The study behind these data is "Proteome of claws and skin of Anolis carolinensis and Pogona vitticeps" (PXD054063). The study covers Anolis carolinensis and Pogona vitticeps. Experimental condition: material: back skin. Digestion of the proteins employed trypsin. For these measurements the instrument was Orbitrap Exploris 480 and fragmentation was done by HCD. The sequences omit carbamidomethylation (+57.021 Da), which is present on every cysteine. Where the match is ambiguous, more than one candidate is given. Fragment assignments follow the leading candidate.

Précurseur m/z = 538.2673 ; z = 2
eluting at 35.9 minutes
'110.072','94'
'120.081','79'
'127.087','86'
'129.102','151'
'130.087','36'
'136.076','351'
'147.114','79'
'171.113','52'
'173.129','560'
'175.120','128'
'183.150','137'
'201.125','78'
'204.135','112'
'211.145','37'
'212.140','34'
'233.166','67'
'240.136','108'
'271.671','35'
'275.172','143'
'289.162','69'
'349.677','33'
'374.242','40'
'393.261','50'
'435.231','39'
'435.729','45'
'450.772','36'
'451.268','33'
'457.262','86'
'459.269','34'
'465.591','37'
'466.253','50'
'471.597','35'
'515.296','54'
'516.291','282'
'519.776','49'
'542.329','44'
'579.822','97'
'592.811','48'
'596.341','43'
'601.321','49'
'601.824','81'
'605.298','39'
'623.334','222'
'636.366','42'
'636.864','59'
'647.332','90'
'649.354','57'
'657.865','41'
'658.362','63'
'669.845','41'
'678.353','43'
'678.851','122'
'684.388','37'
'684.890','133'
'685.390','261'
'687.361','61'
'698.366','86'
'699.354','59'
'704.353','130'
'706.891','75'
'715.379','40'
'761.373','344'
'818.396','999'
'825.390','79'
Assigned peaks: y1 (175.120), y3 (289.162), y5 (459.269), y6 (516.291), y7 (647.332), y8 (704.353), y9 (761.373), y10 (818.396), b3-H2O (240.136)
Candidates, best first:
* GSIGGGMGGIGGR (90%)
Mass error: -3.7 ppm
Matched intensity: 32%
Bond coverage: 8 of 12
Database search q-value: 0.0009
Protein's organism: Pogona vitticeps
Neutral mass: 1074.520 Da
Order not shown by the fragments: G1-I3, G9-I10